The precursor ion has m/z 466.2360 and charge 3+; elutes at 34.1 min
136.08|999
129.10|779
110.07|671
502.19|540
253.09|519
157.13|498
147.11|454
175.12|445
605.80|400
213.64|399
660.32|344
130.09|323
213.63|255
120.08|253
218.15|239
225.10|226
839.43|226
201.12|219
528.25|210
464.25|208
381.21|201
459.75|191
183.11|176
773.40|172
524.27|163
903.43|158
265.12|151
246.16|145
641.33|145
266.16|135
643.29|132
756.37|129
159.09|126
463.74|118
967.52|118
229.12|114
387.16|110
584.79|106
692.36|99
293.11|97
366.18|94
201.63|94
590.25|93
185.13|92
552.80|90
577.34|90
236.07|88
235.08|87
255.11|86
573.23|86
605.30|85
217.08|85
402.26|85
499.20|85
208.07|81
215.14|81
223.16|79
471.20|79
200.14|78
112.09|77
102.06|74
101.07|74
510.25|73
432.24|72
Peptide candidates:
* LDHKFDLM[Oxidation]YAK: 0.80
* IDHKFDLM[Oxidation]YAK: 0.20
The sequence fits with Ile and with Leu.
Peak annotations, assuming the first:
136.08|999 Imm-Y
129.10|779 y(1)-H2O
110.07|671 Imm-H
502.19|540 ?
253.09|519 ?
157.13|498 ?
147.11|454 y(1)
175.12|445 ?
605.80|400 ?
213.64|399 ?
660.32|344 ?
130.09|323 y(1)-NH3
213.63|255 ?
120.08|253 Imm-F
218.15|239 y(2)
225.10|226 ?
839.43|226 y(7)-CH4SO
201.12|219 a(2)
528.25|210 y(4)
464.25|208 y(4)-CH4SO
381.21|201 y(3)
459.75|191 ?
183.11|176 ?
773.40|172 ?
524.27|163 ?
903.43|158 y(7)
265.12|151 ?
246.16|145 ?
641.33|145 ?
266.16|135 ?
643.29|132 ?
756.37|129 b(6)
159.09|126 ?
463.74|118 ?
967.52|118 y(8)-CH4SO
229.12|114 b(2)
387.16|110 ?
584.79|106 y(9)++
692.36|99 y(6)-CH4SO
293.11|97 ?
366.18|94 b(3)
201.63|94 ?
590.25|93 ?
185.13|92 ?
552.80|90 y(9)-CH4SO++
577.34|90 y(5)-CH4SO
236.07|88 ?
235.08|87 ?
255.11|86 ?
573.23|86 ?
605.30|85 ?
217.08|85 ?
402.26|85 ?
499.20|85 ?
208.07|81 ?
215.14|81 ?
223.16|79 ?
471.20|79 ?
200.14|78 y(2)-H2O
112.09|77 ?
102.06|74 ?
101.07|74 ?
510.25|73 ?
432.24|72 ?

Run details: Sample details: material: SDS-PAGE gel band of immunoprecipitate; treatment: immunoprecipitation with monoclonal antibody; extract: antibody pull-down, in-gel digest. Protein digestion was performed with trypsin. Fragmentation used: HCD.